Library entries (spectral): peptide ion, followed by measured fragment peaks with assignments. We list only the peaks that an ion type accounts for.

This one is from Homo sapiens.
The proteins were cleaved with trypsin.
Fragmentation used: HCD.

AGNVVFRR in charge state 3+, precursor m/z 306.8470
175.119	100 = y1+
424.248	94 = y7++
395.737	30 = y6++
120.081	25 = immonium F
112.087	20 = immonium R-NH3
461.262	20 = y3-NH3+
415.735	18 = y7-NH3++
560.331	17 = y4-NH3+
101.071	14 = a2+
129.066	13 = b2+
338.716	13 = y5++
289.183	11 = y4++
271.142	10 = internal GNV
158.092	9 = y1-NH3+
478.289	8 = y3+
577.355	8 = y4+
387.228	5 = y6-NH3++
Probability: 0.99

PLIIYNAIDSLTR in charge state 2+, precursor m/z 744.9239
211.144	100 = b2+
183.149	57 = a2+
1052.536	57 = y9+
324.227	52 = b3+
1165.622	43 = y10+
476.282	41 = y4+
1278.706	26 = y11+
889.473	23 = y8+
704.395	22 = y6+
775.424	18 = y7+
591.306	11 = y5+
409.318	10 = a4+
199.180	9 = internal LI-CO
175.119	9 = y1+
136.076	8 = immonium Y
227.175	5 = internal LI
437.311	5 = b4+
872.454	3 = y8-NH3+
201.124	2 = internal SL
158.093	2 = y1-NH3+
Probability: 0.99

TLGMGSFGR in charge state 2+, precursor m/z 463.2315
187.144	100 = a2+
711.322	83 = y7+
523.260	21 = y5+
215.138	16 = b2+
272.160	10 = b3+
120.081	9 = immonium F
175.118	7 = y1+
654.299	7 = y6+
143.117	6 = internal LG-CO
466.238	3 = y4+
694.297	3 = y7-NH3+
379.207	3 = y3+
104.053	3 = immonium M
171.112	2 = internal LG
693.308	2 = y7-H2O+
158.092	1 = y1-NH3+
232.138	1 = y2+
362.182	1 = y3-NH3+
189.069	1 = internal GM
Probability: 0.99